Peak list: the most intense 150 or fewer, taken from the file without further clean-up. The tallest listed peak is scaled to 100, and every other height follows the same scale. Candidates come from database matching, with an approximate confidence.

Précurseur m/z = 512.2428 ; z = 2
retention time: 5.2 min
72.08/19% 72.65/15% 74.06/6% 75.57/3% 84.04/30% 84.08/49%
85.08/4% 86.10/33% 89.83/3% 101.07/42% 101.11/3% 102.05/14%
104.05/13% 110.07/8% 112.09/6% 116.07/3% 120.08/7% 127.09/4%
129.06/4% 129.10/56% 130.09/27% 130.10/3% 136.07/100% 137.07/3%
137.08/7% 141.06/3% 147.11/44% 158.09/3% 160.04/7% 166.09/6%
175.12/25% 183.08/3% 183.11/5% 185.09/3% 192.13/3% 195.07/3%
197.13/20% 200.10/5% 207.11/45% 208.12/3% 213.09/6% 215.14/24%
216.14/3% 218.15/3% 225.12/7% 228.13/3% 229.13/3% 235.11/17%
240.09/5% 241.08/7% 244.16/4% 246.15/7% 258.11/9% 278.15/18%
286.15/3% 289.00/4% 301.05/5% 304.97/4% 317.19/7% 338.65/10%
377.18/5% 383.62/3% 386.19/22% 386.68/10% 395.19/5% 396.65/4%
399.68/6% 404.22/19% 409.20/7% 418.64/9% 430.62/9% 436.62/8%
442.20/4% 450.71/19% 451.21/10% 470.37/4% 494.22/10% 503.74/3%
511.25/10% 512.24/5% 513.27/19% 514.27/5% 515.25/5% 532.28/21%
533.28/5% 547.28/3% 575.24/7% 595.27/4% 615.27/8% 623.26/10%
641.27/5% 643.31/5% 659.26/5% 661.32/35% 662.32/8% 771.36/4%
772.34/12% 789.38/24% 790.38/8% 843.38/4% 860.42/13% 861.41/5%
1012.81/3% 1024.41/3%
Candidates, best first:
- YAQEQSAAR (0.99)
Theoretical neutral mass: 1022.4781 Da | Explained intensity: 41% | From protein: Bacteriophage T5 Orf172 DNA-binding domain-containing protein (NITMOv2_1970, A0A0K2GCR8) | Location: 111-119 | Species: Nitrospira moscoviensis | Measured neutral mass: 1022.471 Da
Peak assignments: [(84.04, "imm. E-H2O"), (101.07, "imm. Q"), (102.05, "imm. E"), (112.09, "imm. R-NH3"), (136.07, "imm. Y"), (137.08, "imm. Y isotope"), (158.09, "y1-NH3+"), (175.12, "y1+"), (207.11, "a2+"), (208.12, "a2+ isotope"), (229.13, "y2-NH3+"), (235.11, "b2+"), (246.15, "y2+"), (317.19, "y3+"), (386.19, "y7-H2O++"), (386.68, "y7-H2O++ isotope"), (395.19, "y7++"), (404.22, "y4+"), (514.27, "y5-H2O+"), (515.25, "y5-NH3+"), (532.28, "y5+"), (643.31, "y6-H2O+"), (661.32, "y6+"), (662.32, "y6+ isotope"), (789.38, "y7+"), (860.42, "y8+")]

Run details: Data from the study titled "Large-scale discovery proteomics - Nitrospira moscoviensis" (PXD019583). The biological source of the sample is Nitrospira moscoviensis. Sample details: run type: fraction series; strain: M-1; genome: NZ_CP011801.1; material: cells; medium: NOB mineral salts medium with nitrite; setting: membrane bioreactor, steady state; extract: soluble protein fraction, high pH reversed-phase fractionated; fraction: high pH fraction 1. Enzyme used for proteolysis: trypsin. The spectra were recorded on Q Exactive.